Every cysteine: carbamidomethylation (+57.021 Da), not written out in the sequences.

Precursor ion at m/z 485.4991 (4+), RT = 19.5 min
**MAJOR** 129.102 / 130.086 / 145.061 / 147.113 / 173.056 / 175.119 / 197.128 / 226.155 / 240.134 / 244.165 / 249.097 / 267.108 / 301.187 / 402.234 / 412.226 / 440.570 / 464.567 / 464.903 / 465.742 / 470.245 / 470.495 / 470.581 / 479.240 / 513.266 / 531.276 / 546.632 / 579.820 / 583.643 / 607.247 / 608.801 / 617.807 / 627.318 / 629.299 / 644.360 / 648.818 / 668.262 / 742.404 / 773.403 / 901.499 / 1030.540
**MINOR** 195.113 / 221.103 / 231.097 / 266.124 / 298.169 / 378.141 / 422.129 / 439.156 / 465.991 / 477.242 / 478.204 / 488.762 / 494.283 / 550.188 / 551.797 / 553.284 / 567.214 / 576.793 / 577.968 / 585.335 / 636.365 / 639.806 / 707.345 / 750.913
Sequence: [Carbamyl]-Q[Deamidated]EHQTLKEKELETGPK
Assignment confidence: 0.99
Modified residues: carbamylation on the N-terminus and deamidation on Q1
Formula: C82H135N23O31
Theoretical neutral mass: 1937.9694 Da
Intensity explained: 65%
Precursor neutral mass: 1937.967 Da
Stretches of unproven order: none
Assignments:
- y1, 147.113
- y2, 244.165
- y3, 301.187
- y4, 402.234
- y5, 531.276
- y6, 644.360
- y7, 773.403
- y8, 901.499
- y9, 1030.540
- y10 2+, 579.820
- y11 2+, 636.365
- y13 2+, 750.913
- y14 3+, 546.632
- b1, 173.056
- b3, 439.156
- b4, 567.214
- b5, 668.262
- b11 3+, 470.245
- y1-H2O, 129.102
- y1-NH3, 130.086
- y2-H2O, 226.155
- y5-H2O, 513.266
- y13-NH3 2+, 742.404
- b3-NH3, 422.129
- b4-NH3, 550.188
- b10-NH3 2+, 639.806
- a1, 145.061
- ET internal, 231.097
- EH-H2O internal, 249.097
- HQ internal, 266.124
- EH internal, 267.108
- b11 3+ M+1, 470.581

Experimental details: Source organism: Homo sapiens. Experimental condition: clinical group: histologically normal; time: fetal; material: testis; extract: basic reversed-phase peptide fractionation; method: basic reversed-phase fractionation, LTQ Orbitrap Elite; fraction: 02. Peptide fragmentation: HCD.